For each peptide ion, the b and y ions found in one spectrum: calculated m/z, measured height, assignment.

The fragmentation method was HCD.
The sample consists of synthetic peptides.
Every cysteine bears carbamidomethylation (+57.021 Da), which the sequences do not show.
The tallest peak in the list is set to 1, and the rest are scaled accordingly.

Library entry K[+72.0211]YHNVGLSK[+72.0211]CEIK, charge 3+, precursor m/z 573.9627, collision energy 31
```text
1519.757:0.01 y12
1171.611:0.03 b9
1006.524:0.24 y8
971.495:0.06 b8
884.462:0.26 b7
787.388:0.01 b12++
771.378:1.00 b6
730.846:0.01 b11++
714.357:0.22 b5
615.289:0.46 b4
503.766:0.03 y8++
501.246:0.33 b3
486.251:0.18 b8++
442.735:0.04 b7++
389.239:0.10 y3
386.193:0.42 b6++
364.187:0.08 b2
357.682:0.16 b5++
308.148:0.33 b4++
260.197:0.26 y2
251.126:0.01 b3++
147.113:0.43 y1
```

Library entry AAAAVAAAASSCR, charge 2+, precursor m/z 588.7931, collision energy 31
```text
1034.505:0.05 y11
1002.467:0.01 b12
963.468:0.13 y10
892.431:0.31 y9
793.362:1.00 y8
755.405:0.01 b10
722.325:0.57 y7
668.373:0.01 b9
651.288:0.41 y6
597.336:0.04 b8
580.251:0.29 y5
526.298:0.08 b7
509.214:0.23 y4
455.261:0.13 b6
446.719:0.01 y9++
422.182:0.08 y3
397.185:0.02 y8++
384.224:0.26 b5
361.666:0.01 y7++
335.150:0.04 y2
326.148:0.01 y6++
285.156:0.65 b4
214.119:0.52 b3
175.119:0.09 y1
143.081:0.28 b2
```

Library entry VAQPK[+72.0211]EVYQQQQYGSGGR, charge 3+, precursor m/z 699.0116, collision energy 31
```text
1499.687:0.04 y13
1371.690:0.02 b11
1370.645:0.05 y12
1271.576:0.06 y11
1243.632:0.03 b10
1115.573:0.05 b9
1108.513:0.09 y10
987.515:0.08 b8
980.454:0.31 y9
932.447:0.01 b16++
898.932:0.08 y15++
852.396:0.45 y8
850.405:0.01 y14++
831.910:0.01 b13++
824.451:0.32 b7
750.347:0.01 y13++
725.383:0.53 b6
724.337:0.73 y7
686.349:0.02 b11++
685.826:0.01 y12++
596.340:0.12 b5
596.279:1.00 y6
558.290:0.01 b9++
554.760:0.04 y10++
494.261:0.02 b8++
490.731:0.03 y9++
433.215:0.97 y5
426.702:0.01 y8++
412.729:0.02 b7++
396.224:0.02 b4
376.194:0.14 y4
363.195:0.07 b6++
362.672:0.01 y7++
299.171:0.46 b3
298.674:0.01 b5++
298.643:0.02 y6++
289.162:0.16 y3
232.140:0.07 y2
175.119:0.15 y1
171.113:0.39 b2
```

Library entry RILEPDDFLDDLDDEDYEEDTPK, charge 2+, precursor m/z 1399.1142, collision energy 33
```text
839.426:0.56 b7
512.319:0.46 b4
345.213:0.25 y3
244.166:1.00 y2
147.113:0.25 y1
```

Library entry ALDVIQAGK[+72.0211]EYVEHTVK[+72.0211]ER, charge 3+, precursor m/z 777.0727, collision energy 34
```text
1689.844:0.08 y13
1625.817:0.01 b14
1618.807:0.12 y12
1561.786:0.03 y11
1361.670:0.24 y10
1232.627:0.27 y9
1073.045:0.05 y17++
1069.564:0.25 y8
1015.531:0.03 y16++
970.495:0.41 y7
965.997:0.14 y15++
909.455:0.10 y14++
845.426:0.31 y13++
841.453:0.35 y6
809.907:0.26 y12++
781.396:0.05 y11++
711.404:0.01 b7
704.394:0.24 y5
681.338:0.06 y10++
640.366:0.01 b6
616.817:0.05 y9++
603.346:0.09 y4
535.285:0.04 y8++
512.308:0.03 b5
504.278:0.14 y3
421.230:0.02 y6++
399.224:0.32 b4
304.162:0.06 y2
300.155:1.00 b3
185.128:0.33 b2
175.119:0.18 y1
```

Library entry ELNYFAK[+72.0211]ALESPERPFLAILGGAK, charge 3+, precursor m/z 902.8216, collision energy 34
```text
1969.112:0.02 y18
1768.996:0.13 y17
1697.958:0.10 y16
1584.874:0.15 y15
1455.832:0.24 y14
1368.800:0.26 y13
1232.665:0.16 y22++
1175.644:0.20 y21++
1142.704:0.10 y11
1122.583:0.02 b9
1094.112:0.78 y20++
1020.578:1.00 y19++
1009.499:0.03 b8
985.060:0.69 y18++
938.462:0.02 b7
885.001:0.83 y17++
849.483:0.44 y16++
792.941:0.33 y15++
742.482:0.03 y8
738.346:0.02 b6
728.420:0.50 y14++
684.904:0.22 y13++
667.309:0.04 b5
629.398:0.12 y7
571.856:0.05 y11++
558.361:0.19 y6
520.240:0.12 b4
445.279:0.54 y9++
445.277:0.54 y5
357.177:0.50 b3
332.193:0.69 y4
275.171:0.26 y3
243.134:0.32 b2
218.150:0.18 y2
147.113:0.26 y1
```